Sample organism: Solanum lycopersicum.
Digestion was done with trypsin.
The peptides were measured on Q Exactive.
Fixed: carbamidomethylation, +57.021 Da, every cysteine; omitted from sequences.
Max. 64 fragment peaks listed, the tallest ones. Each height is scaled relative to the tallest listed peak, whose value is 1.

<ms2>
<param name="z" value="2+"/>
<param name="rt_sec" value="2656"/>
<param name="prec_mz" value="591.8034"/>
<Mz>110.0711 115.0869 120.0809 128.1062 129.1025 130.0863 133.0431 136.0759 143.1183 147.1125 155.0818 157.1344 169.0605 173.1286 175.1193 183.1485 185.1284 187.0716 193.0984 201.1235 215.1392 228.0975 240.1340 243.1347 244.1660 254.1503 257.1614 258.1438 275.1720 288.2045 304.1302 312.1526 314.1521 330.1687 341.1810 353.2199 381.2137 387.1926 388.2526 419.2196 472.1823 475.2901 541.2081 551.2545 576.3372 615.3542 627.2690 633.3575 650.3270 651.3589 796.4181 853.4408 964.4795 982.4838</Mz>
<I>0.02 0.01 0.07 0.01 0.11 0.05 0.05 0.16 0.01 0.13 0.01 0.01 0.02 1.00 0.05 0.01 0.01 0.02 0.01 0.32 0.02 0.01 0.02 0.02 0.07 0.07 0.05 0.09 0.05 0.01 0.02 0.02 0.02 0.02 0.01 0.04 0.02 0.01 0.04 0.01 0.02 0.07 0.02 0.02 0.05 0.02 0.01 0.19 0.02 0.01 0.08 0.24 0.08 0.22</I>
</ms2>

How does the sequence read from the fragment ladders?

The precursor appears at m/z 591.8034 with charge 2+; its neutral mass is 1181.592 Da.

The y ladder begins at 19.018 (water plus a proton) and is read from the C-terminus:
y1 147.1125: +128.0947 = K
y2 275.1720: +128.0595 = Q
y3 388.2526: +113.0806 = L/I
y4 475.2901: +87.0375 = S
y5 576.3372: +101.0471 = T
y6 633.3575: +57.0203 = G
y7 796.4181: +163.0606 = Y
y8 853.4408: +57.0227 = G
y9 982.4838: +129.0430 = E
Last y ion to MH+: 200.12 = maybe L/I + S, or T + V; order not shown

b ions, from the N-terminus, starting at a proton (1.007):
b2 201.1235: +200.1162 = maybe L/I + S, or T + V; order not shown
b3 330.1687: +129.0452 = E
b4 387.1926: +57.0239 = G

Partial sequence: [gap 200.1162]EGYGTSLQK. I and L are not distinguished.

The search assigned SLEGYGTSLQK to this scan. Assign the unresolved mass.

200.1162: SL, 200.116 by calculation
Peptide mass: 1181.593 Da (calculated).

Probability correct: 99%
Explained peaks: 173.1286 (a2), 201.1235 (b2), 853.4408 (y8), 982.4838 (y9), 633.3575 (y6), 136.0759 (imm Y), 147.1125 (y1), 129.1025 (y1-H2O), 258.1438 (y2-NH3), 964.4795 (y9-H2O), 796.4181 (y7), 475.2901 (y4), 275.1720 (y2), 257.1614 (y2-H2O), 576.3372 (y5), 130.0863 (y1-NH3), 388.2526 (y3), 243.1347 (LE internal), 169.0605 (EG-H2O internal), 312.1526 (b3-H2O), 187.0716 (EG internal), 330.1687 (b3), 215.1392 (LE-CO internal), 615.3542 (y6-H2O), 387.1926 (b4)